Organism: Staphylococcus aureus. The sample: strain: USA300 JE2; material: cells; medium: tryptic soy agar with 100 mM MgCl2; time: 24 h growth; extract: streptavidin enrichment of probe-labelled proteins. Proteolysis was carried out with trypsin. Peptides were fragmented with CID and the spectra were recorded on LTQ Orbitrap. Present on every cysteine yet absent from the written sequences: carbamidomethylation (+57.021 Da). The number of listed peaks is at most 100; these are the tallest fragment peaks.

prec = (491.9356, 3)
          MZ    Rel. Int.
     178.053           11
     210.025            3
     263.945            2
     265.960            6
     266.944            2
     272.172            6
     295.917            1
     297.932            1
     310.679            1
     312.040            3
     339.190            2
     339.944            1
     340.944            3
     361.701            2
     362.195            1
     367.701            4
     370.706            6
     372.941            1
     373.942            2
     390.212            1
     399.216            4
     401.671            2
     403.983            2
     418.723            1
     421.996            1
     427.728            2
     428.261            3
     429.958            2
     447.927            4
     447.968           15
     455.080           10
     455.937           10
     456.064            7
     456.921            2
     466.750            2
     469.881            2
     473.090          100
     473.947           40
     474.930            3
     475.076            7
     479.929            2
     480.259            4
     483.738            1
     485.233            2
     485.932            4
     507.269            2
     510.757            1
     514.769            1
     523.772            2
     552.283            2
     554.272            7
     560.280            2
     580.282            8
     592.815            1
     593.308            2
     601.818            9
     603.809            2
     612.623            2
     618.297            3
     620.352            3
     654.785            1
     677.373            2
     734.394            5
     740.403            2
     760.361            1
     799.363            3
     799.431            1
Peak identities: 272.172: y2, 310.679: b6++, 339.190: b7++, 361.701: y7-H2O++, 362.195: y7-NH3++, 367.701: b8++, 370.706: y7++, 390.212: y8-H2O++, 399.216: y8++, 418.723: y9-H2O++, 427.728: y9++, 428.261: y4, 466.750: b10++, 485.932: parent-H2O+++, 507.269: b5, 514.769: b11-H2O++, 523.772: b11++, 552.283: b12++, 592.815: b13-H2O++, 593.308: b13-NH3++, 601.818: b13++, 620.352: b6, 677.373: b7, 734.394: b8, 740.403: y7
Best match: HVNVGLGGPTNGVPR (confidence 0.99)
Modified residues: none; Chemical formula: C63H104N22O19; Theoretical neutral mass: 1472.7848 Da; Share of listed intensity explained: 20%; Source protein: Formate--tetrahydrofolate ligase (fhs, Q99TD2); Organism: Staphylococcus aureus